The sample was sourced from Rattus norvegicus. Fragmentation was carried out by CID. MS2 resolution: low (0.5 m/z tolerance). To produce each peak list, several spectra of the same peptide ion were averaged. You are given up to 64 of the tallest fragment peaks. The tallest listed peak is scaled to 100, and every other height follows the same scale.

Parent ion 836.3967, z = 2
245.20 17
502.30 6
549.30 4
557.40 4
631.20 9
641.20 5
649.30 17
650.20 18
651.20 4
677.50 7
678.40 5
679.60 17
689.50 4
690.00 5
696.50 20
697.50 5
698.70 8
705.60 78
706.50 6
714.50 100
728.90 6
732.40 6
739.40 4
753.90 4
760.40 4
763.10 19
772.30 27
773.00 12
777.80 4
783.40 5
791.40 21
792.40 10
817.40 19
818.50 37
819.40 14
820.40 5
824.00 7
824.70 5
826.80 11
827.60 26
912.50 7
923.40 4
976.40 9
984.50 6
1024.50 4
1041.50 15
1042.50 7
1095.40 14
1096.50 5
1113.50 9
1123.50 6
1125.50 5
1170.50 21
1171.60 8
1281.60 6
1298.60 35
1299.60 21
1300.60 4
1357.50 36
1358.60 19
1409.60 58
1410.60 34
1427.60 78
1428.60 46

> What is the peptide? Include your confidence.
KSVPHFSEEEKEPE
Estimated probability: 0.99

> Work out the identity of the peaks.
245.20  y2
502.30  y4
549.30  b5
631.20  y5
679.60  y11^2
696.50  b6
697.50  b6 M+1
714.50  b12^2
728.90  y12^2
760.40  y6
772.30  y13^2
783.40  b7
827.60  p-H2O^2
912.50  b8
976.40  y8
1024.50  b9-NH3
1041.50  b9
1042.50  b9 M+1
1123.50  y9
1170.50  b10
1171.60  b10 M+1
1281.60  b11-NH3
1298.60  b11
1299.60  b11 M+1
1357.50  y11
1358.60  y11 M+1
1409.60  b12-H2O
1410.60  b12-H2O M+1
1427.60  b12
1428.60  b12 M+1

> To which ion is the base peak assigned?
m/z 714.50 is due to b12^2, that is, the first 12 residues (KSVPHFSEEEKE), charge 2+.

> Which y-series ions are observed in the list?
y2, y4, y5, y6, y8, y9, y11, y12 and y13.